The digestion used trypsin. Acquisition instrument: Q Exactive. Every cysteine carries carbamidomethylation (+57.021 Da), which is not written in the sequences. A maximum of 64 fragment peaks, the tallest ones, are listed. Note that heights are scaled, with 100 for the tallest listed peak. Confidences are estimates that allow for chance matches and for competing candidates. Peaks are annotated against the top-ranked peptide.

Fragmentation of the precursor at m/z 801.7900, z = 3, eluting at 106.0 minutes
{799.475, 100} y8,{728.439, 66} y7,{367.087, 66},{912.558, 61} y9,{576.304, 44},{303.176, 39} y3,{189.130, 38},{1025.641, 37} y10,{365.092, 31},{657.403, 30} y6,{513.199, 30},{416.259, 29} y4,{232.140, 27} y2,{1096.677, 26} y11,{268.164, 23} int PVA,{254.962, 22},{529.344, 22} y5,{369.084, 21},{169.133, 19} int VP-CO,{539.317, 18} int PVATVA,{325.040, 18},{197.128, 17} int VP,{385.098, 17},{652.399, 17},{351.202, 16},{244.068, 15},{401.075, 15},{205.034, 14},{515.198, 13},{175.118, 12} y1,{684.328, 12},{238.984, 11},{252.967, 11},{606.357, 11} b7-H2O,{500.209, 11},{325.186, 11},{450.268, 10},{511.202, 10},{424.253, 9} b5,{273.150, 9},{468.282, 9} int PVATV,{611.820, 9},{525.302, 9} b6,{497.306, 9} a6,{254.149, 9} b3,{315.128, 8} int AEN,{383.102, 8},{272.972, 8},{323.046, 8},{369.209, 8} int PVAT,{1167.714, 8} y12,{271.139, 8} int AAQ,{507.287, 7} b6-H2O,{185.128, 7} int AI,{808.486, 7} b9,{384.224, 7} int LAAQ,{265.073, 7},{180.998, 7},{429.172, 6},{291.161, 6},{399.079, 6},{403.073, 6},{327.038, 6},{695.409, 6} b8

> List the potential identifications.
GVPVATVAIGGAENAALLAAQILAGR 99%

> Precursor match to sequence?
With a calculated m/z of 801.7955, the error comes to -6.8 ppm.